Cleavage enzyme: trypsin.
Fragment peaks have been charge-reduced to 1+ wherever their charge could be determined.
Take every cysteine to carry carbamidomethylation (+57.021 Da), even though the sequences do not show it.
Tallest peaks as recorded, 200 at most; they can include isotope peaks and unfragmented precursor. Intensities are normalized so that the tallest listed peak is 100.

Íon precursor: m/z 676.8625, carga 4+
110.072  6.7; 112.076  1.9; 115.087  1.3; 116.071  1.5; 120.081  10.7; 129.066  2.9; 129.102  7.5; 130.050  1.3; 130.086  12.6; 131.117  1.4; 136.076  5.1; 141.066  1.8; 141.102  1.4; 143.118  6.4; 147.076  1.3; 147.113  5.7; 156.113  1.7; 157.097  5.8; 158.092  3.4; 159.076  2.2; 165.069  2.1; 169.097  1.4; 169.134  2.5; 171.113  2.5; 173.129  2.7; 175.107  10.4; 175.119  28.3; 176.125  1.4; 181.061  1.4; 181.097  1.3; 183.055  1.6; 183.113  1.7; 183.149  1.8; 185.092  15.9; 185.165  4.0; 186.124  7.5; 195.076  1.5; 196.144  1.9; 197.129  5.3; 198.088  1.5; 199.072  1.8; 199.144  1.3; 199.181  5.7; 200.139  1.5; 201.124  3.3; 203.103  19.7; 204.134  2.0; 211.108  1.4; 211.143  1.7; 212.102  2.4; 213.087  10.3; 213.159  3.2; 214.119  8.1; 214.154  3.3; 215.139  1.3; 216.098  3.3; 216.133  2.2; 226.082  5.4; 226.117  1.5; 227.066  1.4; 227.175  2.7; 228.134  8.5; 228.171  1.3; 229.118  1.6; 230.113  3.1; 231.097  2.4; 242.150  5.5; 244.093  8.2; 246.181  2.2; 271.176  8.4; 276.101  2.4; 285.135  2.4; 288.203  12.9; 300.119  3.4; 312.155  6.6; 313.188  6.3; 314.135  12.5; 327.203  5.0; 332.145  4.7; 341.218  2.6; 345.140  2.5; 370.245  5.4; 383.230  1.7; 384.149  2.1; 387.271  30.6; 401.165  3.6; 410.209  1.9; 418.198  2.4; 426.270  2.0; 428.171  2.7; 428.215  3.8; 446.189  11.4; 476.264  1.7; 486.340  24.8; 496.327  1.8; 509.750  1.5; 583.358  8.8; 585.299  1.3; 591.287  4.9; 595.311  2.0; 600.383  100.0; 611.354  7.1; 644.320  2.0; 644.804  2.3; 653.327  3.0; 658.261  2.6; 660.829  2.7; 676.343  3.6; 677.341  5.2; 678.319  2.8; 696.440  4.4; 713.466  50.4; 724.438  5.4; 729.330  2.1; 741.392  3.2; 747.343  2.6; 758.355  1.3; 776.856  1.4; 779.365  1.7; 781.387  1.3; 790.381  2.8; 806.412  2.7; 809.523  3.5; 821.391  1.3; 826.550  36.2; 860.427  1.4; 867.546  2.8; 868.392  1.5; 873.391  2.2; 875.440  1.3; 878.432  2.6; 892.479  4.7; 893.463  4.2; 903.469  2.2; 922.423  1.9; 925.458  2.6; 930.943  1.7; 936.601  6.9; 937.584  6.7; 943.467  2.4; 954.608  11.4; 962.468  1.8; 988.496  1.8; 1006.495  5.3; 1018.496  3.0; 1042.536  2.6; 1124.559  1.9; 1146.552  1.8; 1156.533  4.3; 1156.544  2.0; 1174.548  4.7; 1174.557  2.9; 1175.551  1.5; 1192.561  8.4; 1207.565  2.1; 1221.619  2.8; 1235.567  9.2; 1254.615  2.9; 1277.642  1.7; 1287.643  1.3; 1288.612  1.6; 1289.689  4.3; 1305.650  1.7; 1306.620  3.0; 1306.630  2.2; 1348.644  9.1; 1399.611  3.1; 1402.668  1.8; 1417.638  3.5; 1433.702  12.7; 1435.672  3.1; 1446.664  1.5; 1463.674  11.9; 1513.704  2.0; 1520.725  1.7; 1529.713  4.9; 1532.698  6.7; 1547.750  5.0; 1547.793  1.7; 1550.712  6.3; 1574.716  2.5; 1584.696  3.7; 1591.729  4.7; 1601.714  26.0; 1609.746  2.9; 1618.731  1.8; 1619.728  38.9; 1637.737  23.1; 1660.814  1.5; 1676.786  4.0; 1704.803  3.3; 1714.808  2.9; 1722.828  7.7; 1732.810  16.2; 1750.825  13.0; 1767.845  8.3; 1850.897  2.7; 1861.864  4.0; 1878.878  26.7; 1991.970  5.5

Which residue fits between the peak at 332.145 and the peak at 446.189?
The two peaks differ by 114.044; this matches asparagine (N), residue mass 114.043.

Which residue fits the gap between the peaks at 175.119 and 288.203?
Observed difference: 113.084. Matching residue: leucine or isoleucine (L/I). Residue mass: 113.084.

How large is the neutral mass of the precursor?
The calculation (m/z − 1.00728) × 4 returns 2703.421 Da.

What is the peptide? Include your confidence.
TTENPDSKPQHIDSSIQLLNVVLR
Confidence: 99%

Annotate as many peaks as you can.
175.119 = y1; 288.203 = y2; 387.271 = y3; 486.340 = y4; 600.383 = y5; 713.466 = y6; 826.550 = y7; 954.608 = y8; 611.354 = y16^3; 203.103 = b2; 332.145 = b3; 446.189 = b4; 873.391 = b8; 1235.567 = b11; 1348.644 = b12; 1463.674 = b13; 1550.712 = b14; 1637.737 = b15; 1750.825 = b16; 1878.878 = b17; 1991.970 = b18; 806.412 = b22^3; 158.092 = y1-NH3; 271.176 = y2-NH3; 370.245 = y3-NH3; 583.358 = y5-NH3; 696.440 = y6-NH3; 809.523 = y7-NH3; 937.584 = y8-NH3; 185.092 = b2-H2O; 314.135 = b3-H2O; 1532.698 = b14-H2O; 1619.728 = b15-H2O; 1732.810 = b16-H2O; 1861.864 = b17-NH3; 930.943 = b17-H2O^2; 175.107 = a2; 1207.565 = a11; 1435.672 = a13; 1609.746 = a15; 1722.828 = a16; 1850.897 = a17; 173.129 = int. SI-CO; 183.113 = int. SI-H2O; 185.165 = int. VL-CO; 186.124 = int. NV-CO; 199.144 = int. VV; 199.181 = int. LL-CO; 200.139 = int. LN-CO; 201.124 = int. SI; 212.102 = int. NP; 213.087 = int. PD; 213.159 = int. VL; 214.119 = int. NV; 214.154 = int. IQ-CO; 216.098 = int. EN-CO; 216.133 = int. SK; 226.082 = int. EN-H2O; 226.117 = int. PQ; 227.175 = int. LL; 228.134 = int. LN; 229.118 = int. ID; 231.097 = int. TE; 242.150 = int. IQ; 244.093 = int. EN; 300.119 = int. PDS; 313.188 = int. SKP; 327.203 = int. LNV; 341.218 = int. LLN; 345.140 = int. TEN; 426.270 = int. LNVV; 428.215 = int. PDSK; 476.264 = int. PQHI; 591.287 = int. PQHID; 653.327 = int. PDSKPQ; 678.319 = int. PQHIDS; 110.072 = imm(H); 176.125 = y1 isotope

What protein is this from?
Uncharacterized protein LOC118277042 (LOC118277042, A0A9R0EQS6, Spodoptera frugiperda), residues 1061 to 1084 (not unique: other genes encoding it, 1).

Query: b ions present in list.
b2, b3, b4, b8, b11, b12, b13, b14, b15, b16, b17, b18 and b22.

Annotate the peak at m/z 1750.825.
At m/z 1750.825: b16, corresponding to the first 16 residues (TTENPDSKPQHIDSSI), charge 1+.

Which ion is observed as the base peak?
m/z 600.383 = y5; the last 5 residues (NVVLR), charge 1+.